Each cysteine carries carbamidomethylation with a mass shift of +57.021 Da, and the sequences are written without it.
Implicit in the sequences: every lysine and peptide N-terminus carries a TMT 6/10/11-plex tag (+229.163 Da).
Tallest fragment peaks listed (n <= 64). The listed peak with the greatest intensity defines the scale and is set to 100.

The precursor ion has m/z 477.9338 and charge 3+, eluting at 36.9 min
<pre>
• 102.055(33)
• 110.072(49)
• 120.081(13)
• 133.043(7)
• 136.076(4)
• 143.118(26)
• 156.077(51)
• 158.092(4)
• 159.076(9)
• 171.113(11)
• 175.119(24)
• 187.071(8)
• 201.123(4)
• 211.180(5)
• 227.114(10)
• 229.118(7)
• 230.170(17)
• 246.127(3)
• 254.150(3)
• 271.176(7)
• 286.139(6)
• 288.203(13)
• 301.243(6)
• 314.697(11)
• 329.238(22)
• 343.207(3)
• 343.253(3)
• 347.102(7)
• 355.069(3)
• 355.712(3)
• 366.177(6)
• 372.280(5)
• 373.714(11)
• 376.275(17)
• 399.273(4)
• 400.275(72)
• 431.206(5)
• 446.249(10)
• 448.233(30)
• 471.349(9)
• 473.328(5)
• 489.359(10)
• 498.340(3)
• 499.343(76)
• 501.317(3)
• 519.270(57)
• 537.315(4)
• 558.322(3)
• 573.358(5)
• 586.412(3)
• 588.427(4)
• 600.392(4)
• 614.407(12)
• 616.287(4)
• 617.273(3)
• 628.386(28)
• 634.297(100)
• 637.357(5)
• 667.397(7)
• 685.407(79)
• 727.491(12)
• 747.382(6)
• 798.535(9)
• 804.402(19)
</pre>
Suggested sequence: VAVEGLDACLR (prob. 0.99)
Modified residues: only the fixed ones
Formula: C58[13C]4H107N16[15N]O19S
Error: +2.9 ppm
Protein: Glucose-1-phosphate thymidylyltransferase (rfbA, A0A6P1ZM82)
Precursor neutral mass: 1430.780 Da
Order not shown by the fragments: none
Assignments: E immonium 102.055; C(cam) immonium 133.043; internal-AV-CO 143.118; y(1)-NH3 158.092; internal-EG-CO 159.076; internal-AV 171.113; y(1) 175.119; internal-EG 187.071; internal-VE-CO 201.123; internal-VE 229.118; cleaved tag 230.170; y(2)-NH3 271.176; internal-VEG 286.139; y(2) 288.203; a(1) 301.243; b(1) 329.238; internal-DAC 347.102; a(2) 372.280; b(2) 400.275; y(3)-NH3 431.206; y(3) 448.233; a(3) 471.349; b(3) 499.343; y(4) 519.270; a(4) 600.392; y(5)-H2O 616.287; y(5)-NH3 617.273; b(4) 628.386; y(5) 634.297; b(5)-H2O 667.397; b(5) 685.407; y(6) 747.382; y(7) 804.402

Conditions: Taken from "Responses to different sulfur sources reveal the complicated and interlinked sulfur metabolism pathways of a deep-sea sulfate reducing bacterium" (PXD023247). The sample material stems from Oceanidesulfovibrio marinus. The sample: run type: fraction series; strain: CS1; material: cells. Cleaved with trypsin. Mass spectrometer: Q Exactive Plus. Fragmentation method: HCD.